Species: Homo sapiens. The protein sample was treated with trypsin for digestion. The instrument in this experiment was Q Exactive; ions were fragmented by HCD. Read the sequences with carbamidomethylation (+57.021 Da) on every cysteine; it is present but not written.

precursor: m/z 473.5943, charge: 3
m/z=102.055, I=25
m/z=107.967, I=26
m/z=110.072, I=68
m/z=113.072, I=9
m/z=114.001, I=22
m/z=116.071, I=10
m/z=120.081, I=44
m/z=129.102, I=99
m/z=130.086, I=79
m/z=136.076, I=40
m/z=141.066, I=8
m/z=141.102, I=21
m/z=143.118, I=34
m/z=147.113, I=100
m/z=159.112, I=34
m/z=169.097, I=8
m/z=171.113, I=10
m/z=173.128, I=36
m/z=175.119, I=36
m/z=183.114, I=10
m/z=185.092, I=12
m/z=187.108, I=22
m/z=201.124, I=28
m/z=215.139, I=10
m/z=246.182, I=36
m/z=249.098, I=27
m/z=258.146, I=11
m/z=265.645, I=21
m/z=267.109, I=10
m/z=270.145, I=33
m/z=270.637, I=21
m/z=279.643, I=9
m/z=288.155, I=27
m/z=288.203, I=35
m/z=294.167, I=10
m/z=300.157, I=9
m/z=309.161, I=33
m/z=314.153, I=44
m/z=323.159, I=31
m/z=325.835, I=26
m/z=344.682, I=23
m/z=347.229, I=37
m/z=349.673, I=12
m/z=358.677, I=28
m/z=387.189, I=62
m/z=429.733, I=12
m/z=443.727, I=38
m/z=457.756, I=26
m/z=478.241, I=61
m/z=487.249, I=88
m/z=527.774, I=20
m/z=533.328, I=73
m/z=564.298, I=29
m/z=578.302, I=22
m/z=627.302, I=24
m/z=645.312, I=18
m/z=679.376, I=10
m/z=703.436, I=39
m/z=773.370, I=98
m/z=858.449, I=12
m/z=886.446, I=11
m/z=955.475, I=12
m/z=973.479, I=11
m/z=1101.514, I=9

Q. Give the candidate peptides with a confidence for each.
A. HRYTSAGISVTVK [99%]

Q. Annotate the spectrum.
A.
- 110.072: imm(H)
- 129.102: y1-H2O
- 130.086: y1-NH3
- 136.076: imm(Y)
- 143.118: int(GI-CO)
- 147.113: y1
- 159.112: int(SV-CO)
- 169.097: int(SV-H2O)
- 171.113: int(GI)
- 173.128: int(IS-CO)
- 183.114: int(IS-H2O)
- 187.108: int(SV)
- 201.124: int(IS)
- 215.139: y4-NH3++
- 246.182: y2
- 258.146: int(GIS)
- 270.145: int(SVT-H2O)
- 270.637: b4-H2O++
- 279.643: b4++
- 288.155: int(SVT)
- 294.167: b2
- 314.153: b5-H2O++
- 323.159: b5++
- 347.229: y3
- 349.673: b6-H2O++
- 358.677: b6++
- 387.189: b7++
- 443.727: b8++
- 478.241: b9-H2O++
- 487.249: b9++
- 527.774: b10-H2O++
- 533.328: y5
- 578.302: b11-H2O++
- 627.302: b5-H2O
- 645.312: b5
- 703.436: y7
- 773.370: b7
- 886.446: b8
- 955.475: b9-H2O
- 973.479: b9

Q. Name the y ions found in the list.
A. y1, y2, y3, y5 and y7.